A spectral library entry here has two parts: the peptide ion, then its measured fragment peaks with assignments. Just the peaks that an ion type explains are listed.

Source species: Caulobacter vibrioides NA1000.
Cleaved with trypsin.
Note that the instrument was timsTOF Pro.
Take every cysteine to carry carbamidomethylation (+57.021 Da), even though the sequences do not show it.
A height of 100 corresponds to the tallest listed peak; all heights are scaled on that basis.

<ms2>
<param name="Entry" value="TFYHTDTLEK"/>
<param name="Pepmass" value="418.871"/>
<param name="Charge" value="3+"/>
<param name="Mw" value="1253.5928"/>
<mass>221.127 258.144 276.156 383.163 402.175 448.200 472.278 490.283 495.233 517.209 549.248 706.361 765.332 825.408 843.424 1006.495</mass>
<y>21 23 44 16 14 29 22 26 81 14 24 100 15 45 74 19</y>
<ann>"a2" "y2-H2O" "y2" "b6 2+" "internal YHT" "internal FYH" "y4-H2O" "y4" "y8-NH3 2+" "internal YHTD" "b4" "y6" "b6" "y7-H2O" "y7" "y8"</ann>
</ms2>
Assignment confidence: firm

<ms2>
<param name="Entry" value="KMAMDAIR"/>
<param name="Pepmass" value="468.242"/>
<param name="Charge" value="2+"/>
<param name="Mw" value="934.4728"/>
<mass>242.131 260.139 288.202 300.155 313.165 318.112 359.239 389.147 449.152 459.728 474.267 560.217 577.245 605.307 659.310 676.344 790.356 807.381 935.477</mass>
<y>3 2 1 3 2 5 22 2 3 4 10 2 5 21 3 100 3 62 22</y>
<ann>"b2-H2O" "b2" "y2" "internal DAI" "b3-H2O" "internal AMD" "y3" "internal AMDA" "internal MAMD" "parent-NH3 2+" "y4" "b5-NH3" "b5" "y5" "y6-NH3" "y6" "y7-NH3" "y7" "parent"</ann>
</ms2>
Assignment confidence: firm

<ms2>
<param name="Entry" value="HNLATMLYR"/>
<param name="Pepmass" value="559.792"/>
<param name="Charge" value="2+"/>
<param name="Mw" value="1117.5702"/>
<mass>235.083 252.108 321.157 347.183 348.165 365.192 400.218 417.216 434.233 436.232 519.269 537.284 551.275 582.305 683.356 736.383 754.391 849.464 867.475 964.495 981.518 1118.578</mass>
<y>3 12 2 8 4 4 4 2 2 7 2 2 6 4 16 3 30 2 30 5 30 100</y>
<ann>"b2-NH3" "b2" "y2-NH3" "b3-H2O" "b3-NH3" "b3" "internal NLAT" "internal LATM" "y3-NH3" "b4" "b5-H2O" "b5" "parent-NH3 2+" "y4" "y5" "y6-H2O" "y6" "y7-H2O" "y7" "y8-NH3" "y8" "parent"</ann>
</ms2>
Assignment confidence: firm

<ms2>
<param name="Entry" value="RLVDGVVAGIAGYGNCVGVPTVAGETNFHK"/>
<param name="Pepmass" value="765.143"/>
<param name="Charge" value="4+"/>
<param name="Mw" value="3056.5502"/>
<mass>370.225 392.157 405.745 431.169 484.287 490.806 526.317 541.313 612.383 640.375 646.332 739.446 775.379 782.487 810.477 832.392 867.504 903.433 980.582 1051.630 1103.551 1108.649 1200.601 1455.762 1769.806 2006.941 2060.962 2077.980</mass>
<y>6 4 6 4 13 8 7 9 12 49 11 34 4 6 11 22 100 25 14 8 4 18 79 8 4 25 8 23</y>
<ann>"b7 2+" "internal GYGN" "b8 2+" "internal GNCV" "b4" "b10 2+" "b11 2+" "b5" "a6" "b6" "y5" "b7" "y6" "a8" "b8" "y7" "b9" "y8" "b10" "b11" "y10" "b12" "y11" "y14" "y17-NH3" "y19" "y20-NH3" "y20"</ann>
</ms2>
Assignment confidence: firm